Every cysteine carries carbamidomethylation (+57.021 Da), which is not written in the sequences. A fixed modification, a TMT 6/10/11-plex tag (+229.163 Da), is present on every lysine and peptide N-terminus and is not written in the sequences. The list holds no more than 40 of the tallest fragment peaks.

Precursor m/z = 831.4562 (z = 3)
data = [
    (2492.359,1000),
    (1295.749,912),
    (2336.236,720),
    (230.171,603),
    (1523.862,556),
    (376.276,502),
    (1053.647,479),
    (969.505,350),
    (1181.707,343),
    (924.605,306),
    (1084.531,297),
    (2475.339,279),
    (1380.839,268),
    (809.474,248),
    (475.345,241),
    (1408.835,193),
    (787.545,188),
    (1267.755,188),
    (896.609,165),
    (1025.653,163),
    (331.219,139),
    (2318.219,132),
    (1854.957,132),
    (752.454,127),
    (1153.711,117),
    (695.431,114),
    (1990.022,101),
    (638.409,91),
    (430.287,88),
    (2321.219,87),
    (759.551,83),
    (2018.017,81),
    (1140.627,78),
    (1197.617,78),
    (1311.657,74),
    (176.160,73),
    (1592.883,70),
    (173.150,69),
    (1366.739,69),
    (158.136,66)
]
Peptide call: TVKHEQNIDCGGGYVK [secure, 99%]
Chemical formula: C100[13C]12H181N26[15N]3O32S
Precursor error: +0.2 ppm
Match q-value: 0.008
From protein: Calreticulin (CALR, P27797)
Position in protein: 96-111
Species: Homo sapiens
Observed mass: 2491.347 Da
Cleavage: one end was not made by the enzyme
Order not fixed by the main ion series: none
Peak assignments: tag ion = 230.171; b1 = 331.219; y1 = 376.276; b2 = 430.287; y2 = 475.345; y3 = 638.409; y4 = 695.431; y5 = 752.454; a3 = 759.551; b3 = 787.545; y6 = 809.474; a4 = 896.609; b4 = 924.605; y7 = 969.505; a5 = 1025.653; b5 = 1053.647; y8 = 1084.531; a6 = 1153.711; b6 = 1181.707; y9 = 1197.617; a7 = 1267.755; b7 = 1295.749; y10 = 1311.657; a8 = 1380.839; b8 = 1408.835; b9 = 1523.862; b13 = 1854.957; a14 = 1990.022; b14 = 2018.017; parent = 2492.359

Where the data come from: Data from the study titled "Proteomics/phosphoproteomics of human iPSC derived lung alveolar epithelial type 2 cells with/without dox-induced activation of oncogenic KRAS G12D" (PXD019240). The sample was sourced from Homo sapiens. The sample: strain: iPSC line with NKX2-1 GFP and SFTPC tdTomato reporters; material: iPSC-derived alveolar epithelial type 2 cells; genotype: doxycycline-inducible KRAS G12D in AAVS1; extract: whole proteome; tmt mix: doxycycline vs vehicle. For digestion, trypsin was used. Instrument of acquisition: Q Exactive HF-X. Peaks come from MaxQuant's processed lists, in which most multiply charged fragments are given as 1+.